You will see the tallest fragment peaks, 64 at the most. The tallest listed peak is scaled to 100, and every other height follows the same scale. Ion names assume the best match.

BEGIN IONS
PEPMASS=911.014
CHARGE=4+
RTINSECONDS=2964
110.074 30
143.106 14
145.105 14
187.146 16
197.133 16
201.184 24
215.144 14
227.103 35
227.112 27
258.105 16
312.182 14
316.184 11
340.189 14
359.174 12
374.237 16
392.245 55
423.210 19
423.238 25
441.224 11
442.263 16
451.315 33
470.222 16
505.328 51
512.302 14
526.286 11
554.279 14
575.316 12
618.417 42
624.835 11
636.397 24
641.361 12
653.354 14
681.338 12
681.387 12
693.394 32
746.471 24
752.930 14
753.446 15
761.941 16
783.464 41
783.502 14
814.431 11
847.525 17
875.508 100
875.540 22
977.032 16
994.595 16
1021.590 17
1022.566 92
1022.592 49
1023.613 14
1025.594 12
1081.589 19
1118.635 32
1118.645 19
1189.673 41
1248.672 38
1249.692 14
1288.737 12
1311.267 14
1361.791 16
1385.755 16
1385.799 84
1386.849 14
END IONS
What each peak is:
mz,ion
451.315,y1
636.397,y3
783.464,y4
1021.590,y6
1118.635,y7
1189.673,y8
1288.737,y9
1385.799,y10
693.394,y10(2+)
977.032,y15(2+)
392.245,b1
505.328,b2
618.417,b3
746.471,b4
875.508,b5
1022.592,b6
1248.672,b8
752.930,y11-H2O(2+)
1081.589,y17-NH3(2+)
847.525,a5
227.103,internal-PE
316.184,internal-LTT
340.189,internal-PEI
110.074,imm H
Assignment: [iTRAQ8plex]-SIIQEFPEITILTTEVHPVAPTHFGQK[iTRAQ8plex] (high)
Mods: an iTRAQ 8-plex tag on the N-terminus and an iTRAQ 8-plex tag on K27 | Elemental formula: C154[13C]14H266N40[15N]2O47 | Monoisotopic mass: 3640.0126 Da | Matched intensity: 55% | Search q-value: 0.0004 | Residues whose order the peaks leave open: P7-E8, I9-L12, T13-H17, T22-H23, G25-Q26

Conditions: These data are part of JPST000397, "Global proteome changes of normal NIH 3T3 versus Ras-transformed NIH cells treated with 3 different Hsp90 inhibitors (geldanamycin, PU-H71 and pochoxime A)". Sample source (organism): Mus musculus. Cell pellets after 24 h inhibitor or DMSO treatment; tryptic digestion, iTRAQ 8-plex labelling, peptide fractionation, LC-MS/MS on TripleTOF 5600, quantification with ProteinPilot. Recorded for this sample: material: cultured fibroblast cells; time: 24 h treatment; medium: DMEM with 10% fetal bovine serum; mixed in run: normal NIH-3T3 and Ras-transformed NIH-3T3 cells treated with vehicle (DMSO), geldanamycin, PU-H71 or pochoxime A. The proteins underwent trypsin digestion. Mass spectrometer: TripleTOF 5600.